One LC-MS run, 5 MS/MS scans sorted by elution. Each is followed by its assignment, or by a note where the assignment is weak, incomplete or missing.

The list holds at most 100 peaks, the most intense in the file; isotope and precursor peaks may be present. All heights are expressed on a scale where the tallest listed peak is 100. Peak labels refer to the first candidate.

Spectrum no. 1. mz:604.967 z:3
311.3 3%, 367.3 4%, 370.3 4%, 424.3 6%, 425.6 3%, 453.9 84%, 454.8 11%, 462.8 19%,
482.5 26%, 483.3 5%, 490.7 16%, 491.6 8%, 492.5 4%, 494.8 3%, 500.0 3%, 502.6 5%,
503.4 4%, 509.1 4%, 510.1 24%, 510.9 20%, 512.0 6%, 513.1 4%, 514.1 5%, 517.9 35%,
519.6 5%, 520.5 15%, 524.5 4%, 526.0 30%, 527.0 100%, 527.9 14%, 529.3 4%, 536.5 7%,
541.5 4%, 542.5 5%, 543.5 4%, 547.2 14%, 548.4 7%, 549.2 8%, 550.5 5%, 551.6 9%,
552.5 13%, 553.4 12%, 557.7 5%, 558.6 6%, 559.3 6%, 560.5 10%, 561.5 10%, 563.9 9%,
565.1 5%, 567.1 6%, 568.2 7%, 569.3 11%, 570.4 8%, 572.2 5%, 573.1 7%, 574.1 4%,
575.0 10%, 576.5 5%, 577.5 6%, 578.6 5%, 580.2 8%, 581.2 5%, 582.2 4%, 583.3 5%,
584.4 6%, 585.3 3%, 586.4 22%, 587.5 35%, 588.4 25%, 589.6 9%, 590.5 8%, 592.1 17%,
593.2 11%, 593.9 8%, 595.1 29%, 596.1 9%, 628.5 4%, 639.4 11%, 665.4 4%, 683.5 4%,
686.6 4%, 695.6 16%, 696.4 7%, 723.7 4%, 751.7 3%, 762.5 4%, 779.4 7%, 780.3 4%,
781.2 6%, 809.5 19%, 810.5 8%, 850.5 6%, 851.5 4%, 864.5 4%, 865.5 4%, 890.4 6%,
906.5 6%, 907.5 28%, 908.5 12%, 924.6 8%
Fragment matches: b(4) = 367.3, b(5) = 424.3, y(10) 2+ = 453.9, y(11) 2+ = 482.5, y(12) 2+ = 517.9, y(13) 2+ = 575.0, b(14) 2+ = 587.5, y(7) = 639.4, b(8) = 665.4, y(16) 2+ = 695.6, b(9) = 779.4, y(9) = 809.5, y(9) 13C = 810.5, b(10) = 850.5, b(10) 13C = 851.5, y(10) = 906.5, b(11) = 907.5, b(11) 13C = 908.5
ID: VGPP[+15.9949]GPSGNAGPP[+15.9949]GPP[+15.9949]GPAGK
Reliability: about even, 60%
Other possibilities: VGPP[+15.9949]GPSGNAGPP[+15.9949]GPPGP[+15.9949]AGK, less likely, 5%; none of these, less likely, 35%
The fragments leave the site open.

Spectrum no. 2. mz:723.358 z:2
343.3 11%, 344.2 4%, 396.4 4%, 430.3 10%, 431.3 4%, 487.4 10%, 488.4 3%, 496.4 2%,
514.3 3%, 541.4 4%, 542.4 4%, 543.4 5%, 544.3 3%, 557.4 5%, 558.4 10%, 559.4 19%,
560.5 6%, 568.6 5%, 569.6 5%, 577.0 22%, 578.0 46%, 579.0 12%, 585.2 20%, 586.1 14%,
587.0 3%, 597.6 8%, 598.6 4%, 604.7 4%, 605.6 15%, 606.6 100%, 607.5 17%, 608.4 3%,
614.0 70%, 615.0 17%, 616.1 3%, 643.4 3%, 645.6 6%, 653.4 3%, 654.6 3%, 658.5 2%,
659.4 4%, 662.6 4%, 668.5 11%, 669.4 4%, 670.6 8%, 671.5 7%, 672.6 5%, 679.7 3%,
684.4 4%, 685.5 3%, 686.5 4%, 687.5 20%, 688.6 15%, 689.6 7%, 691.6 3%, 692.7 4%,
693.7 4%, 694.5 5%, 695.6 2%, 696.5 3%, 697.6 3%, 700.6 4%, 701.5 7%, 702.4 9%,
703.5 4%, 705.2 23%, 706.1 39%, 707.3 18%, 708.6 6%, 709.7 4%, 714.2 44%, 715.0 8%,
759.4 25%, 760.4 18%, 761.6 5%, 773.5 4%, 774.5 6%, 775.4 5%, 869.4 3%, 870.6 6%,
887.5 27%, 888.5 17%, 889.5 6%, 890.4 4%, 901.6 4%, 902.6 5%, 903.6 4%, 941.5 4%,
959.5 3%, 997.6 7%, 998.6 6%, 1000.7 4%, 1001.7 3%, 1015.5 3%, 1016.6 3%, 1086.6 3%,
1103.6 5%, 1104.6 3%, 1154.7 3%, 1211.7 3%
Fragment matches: no ion series assigned
ID: no confident match

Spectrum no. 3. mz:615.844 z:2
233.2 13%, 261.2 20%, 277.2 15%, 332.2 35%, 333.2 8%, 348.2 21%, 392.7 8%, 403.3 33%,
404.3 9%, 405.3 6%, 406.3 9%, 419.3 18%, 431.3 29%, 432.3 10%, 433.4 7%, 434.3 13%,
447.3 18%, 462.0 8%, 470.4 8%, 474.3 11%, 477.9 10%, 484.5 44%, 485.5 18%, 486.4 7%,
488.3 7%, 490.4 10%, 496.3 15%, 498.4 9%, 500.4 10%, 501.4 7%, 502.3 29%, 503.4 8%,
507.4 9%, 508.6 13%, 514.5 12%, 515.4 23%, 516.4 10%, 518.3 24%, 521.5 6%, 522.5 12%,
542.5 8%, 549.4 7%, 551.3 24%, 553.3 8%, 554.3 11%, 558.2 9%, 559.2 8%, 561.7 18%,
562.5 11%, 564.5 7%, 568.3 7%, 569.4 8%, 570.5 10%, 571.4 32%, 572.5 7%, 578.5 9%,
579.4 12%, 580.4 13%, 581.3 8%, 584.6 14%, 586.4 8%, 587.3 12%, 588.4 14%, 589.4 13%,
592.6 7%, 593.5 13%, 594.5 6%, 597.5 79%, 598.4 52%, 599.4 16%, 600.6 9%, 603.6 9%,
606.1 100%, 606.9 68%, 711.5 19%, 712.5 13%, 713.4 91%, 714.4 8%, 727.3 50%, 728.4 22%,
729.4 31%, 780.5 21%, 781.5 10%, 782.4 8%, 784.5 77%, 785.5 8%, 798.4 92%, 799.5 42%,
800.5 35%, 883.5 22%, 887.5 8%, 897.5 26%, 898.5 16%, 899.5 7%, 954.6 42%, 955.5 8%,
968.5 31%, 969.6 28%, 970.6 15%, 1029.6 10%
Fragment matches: no ion series assigned
ID: no peptide assigned

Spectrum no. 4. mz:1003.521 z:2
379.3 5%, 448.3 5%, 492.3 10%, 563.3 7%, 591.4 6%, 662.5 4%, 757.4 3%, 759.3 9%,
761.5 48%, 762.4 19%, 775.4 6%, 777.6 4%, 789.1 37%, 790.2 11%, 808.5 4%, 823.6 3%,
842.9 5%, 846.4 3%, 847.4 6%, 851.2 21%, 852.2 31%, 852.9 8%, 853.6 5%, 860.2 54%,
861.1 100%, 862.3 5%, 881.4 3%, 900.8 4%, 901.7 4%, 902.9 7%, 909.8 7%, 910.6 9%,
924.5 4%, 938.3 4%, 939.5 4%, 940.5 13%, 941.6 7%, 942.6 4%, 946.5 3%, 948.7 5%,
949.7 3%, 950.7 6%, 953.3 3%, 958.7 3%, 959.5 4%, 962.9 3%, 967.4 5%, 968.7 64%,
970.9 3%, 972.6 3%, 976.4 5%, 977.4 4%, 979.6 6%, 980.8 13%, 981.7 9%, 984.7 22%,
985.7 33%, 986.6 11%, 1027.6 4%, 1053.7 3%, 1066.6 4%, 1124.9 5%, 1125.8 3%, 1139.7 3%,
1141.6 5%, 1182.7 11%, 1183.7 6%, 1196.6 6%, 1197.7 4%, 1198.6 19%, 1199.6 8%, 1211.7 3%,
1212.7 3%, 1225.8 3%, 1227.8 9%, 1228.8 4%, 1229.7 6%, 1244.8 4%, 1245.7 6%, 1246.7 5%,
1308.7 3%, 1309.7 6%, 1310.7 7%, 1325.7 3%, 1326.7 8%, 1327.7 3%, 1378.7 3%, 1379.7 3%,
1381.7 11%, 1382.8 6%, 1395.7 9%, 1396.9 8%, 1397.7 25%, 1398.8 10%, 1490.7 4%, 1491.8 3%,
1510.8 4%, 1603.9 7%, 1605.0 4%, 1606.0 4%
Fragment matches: y(4) = 448.3, b(6)-H2O = 591.4, b(7)-H2O = 662.5, y(7)-H2O = 759.3, y(7) = 777.6, b(8) = 808.5, y(16)-H2O 2+ = 852.2, y(16) 2+ = 861.1, y(17) 2+ = 910.6, y(8) = 940.5, y(8) 13C = 941.6, b(10) = 979.6, y(9) = 1027.6, b(11) = 1066.6, y(10) = 1141.6, y(11) = 1198.6, y(11) 13C = 1199.6, b(12)-H2O = 1211.7, b(12) = 1229.7, y(12)-H2O = 1308.7, b(13)-NH3 = 1325.7, y(12) = 1326.7, y(12) 13C = 1327.7, y(13)-H2O = 1379.7, y(13) = 1397.7, y(13) 13C = 1398.8, y(14) = 1510.8
ID: VSVPLIAQGNSYP[+15.9949]SETTVK
Reliability: about even, 45%
Other possibilities: none of these, about even, 55%

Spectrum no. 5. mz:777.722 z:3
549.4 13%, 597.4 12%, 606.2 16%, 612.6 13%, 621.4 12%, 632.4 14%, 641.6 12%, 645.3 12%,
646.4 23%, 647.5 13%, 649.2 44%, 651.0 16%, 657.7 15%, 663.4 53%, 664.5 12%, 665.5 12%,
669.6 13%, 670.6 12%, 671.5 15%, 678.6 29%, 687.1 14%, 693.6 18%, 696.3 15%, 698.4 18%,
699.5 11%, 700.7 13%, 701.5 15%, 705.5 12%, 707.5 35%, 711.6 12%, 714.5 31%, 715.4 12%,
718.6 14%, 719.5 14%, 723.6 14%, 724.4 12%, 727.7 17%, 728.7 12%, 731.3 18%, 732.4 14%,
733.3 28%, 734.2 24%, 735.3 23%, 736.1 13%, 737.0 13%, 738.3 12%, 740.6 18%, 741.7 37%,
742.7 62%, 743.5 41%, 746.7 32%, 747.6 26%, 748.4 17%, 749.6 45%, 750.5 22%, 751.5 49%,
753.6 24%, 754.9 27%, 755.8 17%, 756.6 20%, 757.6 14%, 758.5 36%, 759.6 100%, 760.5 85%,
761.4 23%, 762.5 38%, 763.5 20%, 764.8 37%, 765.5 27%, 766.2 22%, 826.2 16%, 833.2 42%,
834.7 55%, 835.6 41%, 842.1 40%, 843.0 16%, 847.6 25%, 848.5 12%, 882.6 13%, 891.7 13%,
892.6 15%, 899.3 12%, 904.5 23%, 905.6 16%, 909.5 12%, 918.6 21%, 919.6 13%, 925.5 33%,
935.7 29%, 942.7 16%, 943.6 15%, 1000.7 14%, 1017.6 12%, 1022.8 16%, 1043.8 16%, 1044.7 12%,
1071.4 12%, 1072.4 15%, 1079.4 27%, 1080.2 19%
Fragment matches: y(5) = 649.2, b(13) 2+ = 714.5, y(13) 2+ = 746.7, b(14) 2+ = 749.6, y(6) = 762.5, y(6) 13C = 763.5, y(7) = 833.2, b(16) 2+ = 842.1
ID: DKAPGQLEC[+57.0215]E[+14.0157]TAIAALNSC[+57.0215]LR
Reliability: about even, 40%
Other possibilities: DKAPGQLE[+14.0157]C[+57.0215]ETAIAALNSC[+57.0215]LR, less likely, 20%; D[+14.0157]KAPGQLEC[+57.0215]ETAIAALNSC[+57.0215]LR, less likely, 15%; none of these, less likely, 25%
The fragments leave the site open.

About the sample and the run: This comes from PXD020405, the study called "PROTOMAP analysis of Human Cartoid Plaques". organism=Homo sapiens. The study compares the proteome of ruptured (ulcerated) regions of human carotid atherosclerotic plaques with stable plaque tissue from the same specimens, using the PROTOMAP approach. Digestion was done with trypsin. The method of fragmentation was CID. Fragment m/z values are accurate only to about 0.5.